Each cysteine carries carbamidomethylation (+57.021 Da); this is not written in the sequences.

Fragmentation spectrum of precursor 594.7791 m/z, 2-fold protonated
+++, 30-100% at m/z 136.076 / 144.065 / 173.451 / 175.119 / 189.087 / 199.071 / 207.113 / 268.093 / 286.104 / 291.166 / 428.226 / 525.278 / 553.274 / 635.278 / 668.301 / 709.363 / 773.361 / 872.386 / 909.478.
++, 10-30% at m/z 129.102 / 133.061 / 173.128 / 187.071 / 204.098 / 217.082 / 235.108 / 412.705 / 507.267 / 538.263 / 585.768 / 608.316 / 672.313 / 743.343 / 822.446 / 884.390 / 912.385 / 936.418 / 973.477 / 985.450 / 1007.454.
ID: ERNNASAEIAN 90%
Mods: none
Precursor error: -7.9 ppm
Cleavages seen: 5 of 10
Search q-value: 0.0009
From protein: Serine--tRNA ligase (serS, Q8RH11)
Location: 50-60
Precursor neutral mass: 1187.544 Da
Residues the ladder does not order: E1-S6
Assigned peaks:
872.386: b8
743.343: b7
133.061: y1
672.313: b6
204.098: y2
187.071: y2-NH3

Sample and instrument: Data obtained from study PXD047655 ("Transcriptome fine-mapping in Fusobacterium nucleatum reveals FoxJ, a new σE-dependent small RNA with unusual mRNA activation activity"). The sample material stems from Fusobacterium nucleatum subsp. nucleatum ATCC 23726. The study maps transcript 5' and 3' ends in Fusobacterium nucleatum and characterises FoxJ, a sigma E-dependent small RNA. Proteomics compared cells overexpressing FoxJ from a plasmid with empty-plasmid controls, by analysis of an excised SDS gel band and by label-free total proteome analysis. Sample details: strain: ATCC 23726; material: cells; genome: NZ_CP028109.1. Enzymatic digestion was performed using trypsin. MS/MS on Orbitrap Fusion, fragmentation by HCD.